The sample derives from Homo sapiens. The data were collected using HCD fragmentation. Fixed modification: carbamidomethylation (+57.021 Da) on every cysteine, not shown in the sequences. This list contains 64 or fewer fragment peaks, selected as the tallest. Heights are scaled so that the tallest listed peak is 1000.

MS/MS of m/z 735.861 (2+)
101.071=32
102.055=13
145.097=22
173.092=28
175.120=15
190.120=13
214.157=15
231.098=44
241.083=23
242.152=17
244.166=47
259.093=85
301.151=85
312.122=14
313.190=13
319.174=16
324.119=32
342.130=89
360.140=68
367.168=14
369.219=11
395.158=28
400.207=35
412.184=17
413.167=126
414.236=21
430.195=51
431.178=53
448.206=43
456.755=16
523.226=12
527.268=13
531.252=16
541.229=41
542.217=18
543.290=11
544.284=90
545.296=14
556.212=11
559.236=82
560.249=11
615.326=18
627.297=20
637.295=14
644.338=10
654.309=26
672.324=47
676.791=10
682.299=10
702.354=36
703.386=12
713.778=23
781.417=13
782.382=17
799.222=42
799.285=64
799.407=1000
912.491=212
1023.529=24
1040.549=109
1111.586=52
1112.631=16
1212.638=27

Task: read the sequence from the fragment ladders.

The precursor appears at m/z 735.861 with charge 2+; its neutral mass is 1469.707 Da.

y ladder, starting at 19.018 for water plus a proton, read from the C-terminus:
y1 175.120: +156.102 = R
y3 319.174: +144.054 = maybe G + S; order not shown
y5 544.284: +225.110 = maybe P + Q; order not shown
y6 615.326: +71.042 = A
y7 702.354: +87.028 = S
y8 799.407: +97.053 = P
y9 912.491: +113.084 = L/I
y10 1040.549: +128.058 = Q
y11 1111.586: +71.037 = A
y12 1212.638: +101.052 = T
From the last y ion to the intact peptide (MH+): 258.08 = tentatively E + E

The b series goes from the N-terminus, and its starting value is a proton (1.007):
b2 259.093: +258.086 = tentatively E + E
b3 360.140: +101.047 = T
b4 431.178: +71.038 = A
b5 559.236: +128.058 = Q
b6 672.324: +113.088 = L/I

Combined: [258.086]TAQLPSA[225.110][144.054]R. These steps give only the mass of each gap. L is written for L/I.

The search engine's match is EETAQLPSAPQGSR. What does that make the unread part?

258.086: EE, 258.085 by calculation
225.110: PQ, 225.111 by calculation
144.054: GS, 144.053 by calculation
Calculated mass 1469.711 Da; observed 1469.707 Da.

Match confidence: secure
Labelled peaks:
ion	m/z
imm(Q)	101.07
a1	102.06
TA-CO internal	145.10
TA internal	173.09
y1	175.12
QL-CO internal	214.16
a2	231.10
b2-H2O	241.08
QL internal	242.15
b2	259.09
TAQ internal	301.15
y3	319.17
b3-H2O	342.13
b3	360.14
y8++	400.21
b4-H2O	413.17
TAQL internal	414.24
ETAQ internal	430.20
b4	431.18
b5-H2O	541.23
y5	544.28
b5	559.24
y6	615.33
b6-H2O	654.31
b6	672.32
y7	702.35
y8-NH3	782.38
y8	799.41
y9	912.49
y10-NH3	1023.53
y10	1040.55
y11	1111.59
y12	1212.64